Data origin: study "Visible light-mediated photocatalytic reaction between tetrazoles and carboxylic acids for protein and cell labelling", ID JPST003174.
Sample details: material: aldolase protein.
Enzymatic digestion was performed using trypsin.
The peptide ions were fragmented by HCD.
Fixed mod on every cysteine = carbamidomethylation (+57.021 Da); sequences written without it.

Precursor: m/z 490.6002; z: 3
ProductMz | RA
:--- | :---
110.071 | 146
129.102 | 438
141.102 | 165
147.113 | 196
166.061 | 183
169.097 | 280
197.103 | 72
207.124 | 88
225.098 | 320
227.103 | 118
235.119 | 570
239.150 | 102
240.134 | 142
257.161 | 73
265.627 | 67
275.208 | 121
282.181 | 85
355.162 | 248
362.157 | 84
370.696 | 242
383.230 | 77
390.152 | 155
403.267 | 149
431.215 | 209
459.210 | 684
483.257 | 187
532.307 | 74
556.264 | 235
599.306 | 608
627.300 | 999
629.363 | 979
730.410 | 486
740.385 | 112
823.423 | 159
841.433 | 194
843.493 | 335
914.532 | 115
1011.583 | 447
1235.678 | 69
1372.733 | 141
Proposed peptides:
  PHSHPALTPEQKK 99%
Chemical formula: C65H104N20O19
Calculated monoisotopic mass: 1468.7787 Da
Mass error: +0.1 ppm
Explained intensity: 94%
Protein match: Fructose-bisphosphate aldolase A (ALDOA, P00883)
Residues: 2-14
Organism: Oryctolagus cuniculus
Neutral mass: 1468.779 Da
Order not fixed by the main ion series: S3-H4
Annotated peaks: 627.300 b6; 629.363 y5; 459.210 b4; 599.306 a6; 235.119 b2; 730.410 y6; 1011.583 y9; 129.102 y1-18; 843.493 y7; 225.098 internal HS; 169.097 internal PA; 355.162 internal PEQ; 370.696 b7^2+; 556.264 b5; 431.215 a4; 147.113 y1; 841.433 b8; 483.257 internal PEQK; 141.102 internal PA-28; 823.423 b8-18; 403.267 y3; 110.071 immonium H; 1372.733 y12; 275.208 y2; 227.103 internal PE; 914.532 y8; 740.385 b7; 207.124 a2; 282.181 internal PAL; 362.157 internal HSH; 383.230 internal PALT; 532.307 y4; 257.161 internal QK; 197.103 internal HS-28; 1235.678 y11